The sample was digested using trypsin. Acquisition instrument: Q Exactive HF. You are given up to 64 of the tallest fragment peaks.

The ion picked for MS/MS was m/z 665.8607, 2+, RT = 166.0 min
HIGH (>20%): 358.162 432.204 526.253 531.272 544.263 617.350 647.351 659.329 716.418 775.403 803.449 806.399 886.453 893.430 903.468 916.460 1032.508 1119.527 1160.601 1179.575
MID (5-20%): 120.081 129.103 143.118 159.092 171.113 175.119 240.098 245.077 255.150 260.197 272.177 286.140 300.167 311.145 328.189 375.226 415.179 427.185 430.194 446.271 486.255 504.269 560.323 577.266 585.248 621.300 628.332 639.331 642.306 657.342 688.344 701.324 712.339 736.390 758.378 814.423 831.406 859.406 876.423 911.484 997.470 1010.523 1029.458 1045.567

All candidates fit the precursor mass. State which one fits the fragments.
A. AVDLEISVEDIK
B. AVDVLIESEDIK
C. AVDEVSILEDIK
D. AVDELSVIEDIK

It's D: AVDELSVIEDIK. Matched b and y ions stand at 8 for A, 7 for B, 9 for C and 11 for D.

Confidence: almost certain, 99%
Annotated peaks: 129.103 [y1-H2O]; 143.118 [a2]; 171.113 [b2]; 260.197 [y2]; 286.140 [b3]; 358.162 [DEL internal]; 375.226 [y3]; 415.179 [b4]; 486.255 [y4-H2O]; 504.269 [y4]; 617.350 [y5]; 657.342 [precursor-NH3++]; 716.418 [y6]; 803.449 [y7]; 1045.567 [y9]; 1160.601 [y10]
Another precursor seems to contribute: VLDMANGLFEQQSNSLAR/3 at m/z 665.00, with 175.119 [y1]; 328.189 [b3]; 446.271 [y4]; 647.351 [y6]; 701.324 [b7]; 775.403 [y7]; 903.468 [y8]; 1032.508 [y9]; 1179.575 [y10]